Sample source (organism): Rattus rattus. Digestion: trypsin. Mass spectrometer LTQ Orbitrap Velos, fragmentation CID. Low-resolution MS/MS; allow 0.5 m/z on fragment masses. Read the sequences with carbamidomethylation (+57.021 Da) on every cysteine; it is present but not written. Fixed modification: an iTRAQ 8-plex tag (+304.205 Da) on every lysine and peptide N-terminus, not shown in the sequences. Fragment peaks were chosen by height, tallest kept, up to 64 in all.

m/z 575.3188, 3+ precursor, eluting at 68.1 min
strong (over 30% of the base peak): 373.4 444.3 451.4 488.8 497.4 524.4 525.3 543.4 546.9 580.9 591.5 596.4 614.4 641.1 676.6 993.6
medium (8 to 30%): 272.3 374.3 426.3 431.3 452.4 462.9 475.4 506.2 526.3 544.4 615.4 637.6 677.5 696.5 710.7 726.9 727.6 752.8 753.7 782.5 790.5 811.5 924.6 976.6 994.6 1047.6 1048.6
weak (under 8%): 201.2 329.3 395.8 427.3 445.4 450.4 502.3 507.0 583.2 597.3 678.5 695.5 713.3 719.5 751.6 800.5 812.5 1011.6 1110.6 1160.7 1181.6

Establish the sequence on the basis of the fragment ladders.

With a charge of 3+, the precursor at m/z 575.3188 amounts to 1722.935 Da as a neutral molecule.

y ions, from the C-terminus, starting at water plus a proton (19.018):
y2 272.3: +253.3 = perhaps P + R (order unknown)
y3 373.4: +101.1 = T
y4 444.3: +70.9 = A
y5 543.4: +99.1 = V
y6 614.4: +71.0 = A
y 800.5: +186.1 = perhaps W, or A + D, or E + G, or S + V (order unknown)
Remaining mass between the last y ion and MH+: 923.4 = a gap that this step does not resolve

Here is the b series, read from the N-terminus and starting from a proton (1.007):
b 696.5: +695.5 = a gap that this step does not resolve
b 811.5: +115.0 = D
b 924.6: +113.1 = L/I
b 1011.6: +87.0 = S
b 1110.6: +99.0 = V
b 1181.6: +71.0 = A

Combined: [gap 695.5]DLSVAVAT[gap 253.3]. These steps give only the mass of each gap. Mass does not tell L from I, so L stands for either.

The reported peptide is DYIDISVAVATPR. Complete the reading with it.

695.5 Da is (itraq8)-DYI, whose residues add up to 695.380.
253.3 Da is PR, whose residues add up to 253.154.
Whole peptide: calculated 1722.946 Da, measured 1722.935.

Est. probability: 0.99
Ion assignments:
- y2, 272.3
- y3, 373.4
- y3 iso1, 374.3
- y4-H2O, 426.3
- y4, 444.3
- y4 iso1, 445.4
- b5^2, 462.9
- b6-H2O^2, 497.4
- y5, 543.4
- y5 iso1, 544.4
- b7-H2O^2, 546.9
- b8^2, 591.5
- y6, 614.4
- y6 iso1, 615.4
- b9^2, 641.1
- b10^2, 676.6
- y7-H2O, 695.5
- b3, 696.5
- b11^2, 726.9
- y8-H2O, 782.5
- y8, 800.5
- b4, 811.5
- b4 iso1, 812.5
- b5, 924.6
- b6-H2O, 993.6
- b6-H2O iso1, 994.6
- b6, 1011.6
- b7, 1110.6
- b8, 1181.6